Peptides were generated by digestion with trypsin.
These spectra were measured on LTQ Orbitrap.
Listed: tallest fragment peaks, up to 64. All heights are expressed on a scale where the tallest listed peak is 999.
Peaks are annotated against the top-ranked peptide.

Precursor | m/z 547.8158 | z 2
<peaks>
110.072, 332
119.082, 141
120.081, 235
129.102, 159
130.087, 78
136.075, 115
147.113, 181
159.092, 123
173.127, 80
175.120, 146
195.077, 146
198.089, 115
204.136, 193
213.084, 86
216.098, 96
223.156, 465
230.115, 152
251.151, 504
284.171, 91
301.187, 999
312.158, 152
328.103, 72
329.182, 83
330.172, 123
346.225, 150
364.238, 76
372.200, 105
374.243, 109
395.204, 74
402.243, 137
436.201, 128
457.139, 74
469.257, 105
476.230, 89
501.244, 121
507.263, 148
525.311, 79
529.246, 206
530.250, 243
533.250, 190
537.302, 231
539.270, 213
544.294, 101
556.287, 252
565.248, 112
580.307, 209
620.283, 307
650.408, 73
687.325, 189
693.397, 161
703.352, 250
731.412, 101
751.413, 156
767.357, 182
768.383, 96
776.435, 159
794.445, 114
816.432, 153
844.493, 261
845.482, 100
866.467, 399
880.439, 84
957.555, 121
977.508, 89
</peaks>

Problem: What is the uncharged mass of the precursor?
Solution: Using (m/z − 1.00728) × 2, the mass is 1093.617 Da.

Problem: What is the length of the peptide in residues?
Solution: Residue count: 10.

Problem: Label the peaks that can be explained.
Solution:
| m/z | ion |
|---|---|
| 147.11 | y(1) |
| 204.14 | y(2) |
| 301.19 | y(3) |
| 402.24 | y(4) |
| 844.49 | y(8) |
| 957.56 | y(9) |
| 251.15 | b(2) |
| 364.24 | b(3) |
| 580.31 | b(5) |
| 693.40 | b(6) |
| 794.45 | b(7) |
| 129.10 | y(1)-H2O |
| 130.09 | y(1)-NH3 |
| 346.23 | b(3)-H2O |
| 776.44 | b(7)-H2O |
| 223.16 | a(2) |
| 110.07 | imm. H |

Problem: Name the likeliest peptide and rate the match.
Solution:
  HLLTDLTPGK (99%)

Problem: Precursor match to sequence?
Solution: The theoretical m/z is 547.8139, which gives an error of +3.5 ppm.

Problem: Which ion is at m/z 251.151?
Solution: It is b(2) at m/z 251.151: the first 2 residues (HL), charge 1+.

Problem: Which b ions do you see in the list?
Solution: b2, b3, b5, b6 and b7.

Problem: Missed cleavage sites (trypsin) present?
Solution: Count: 0.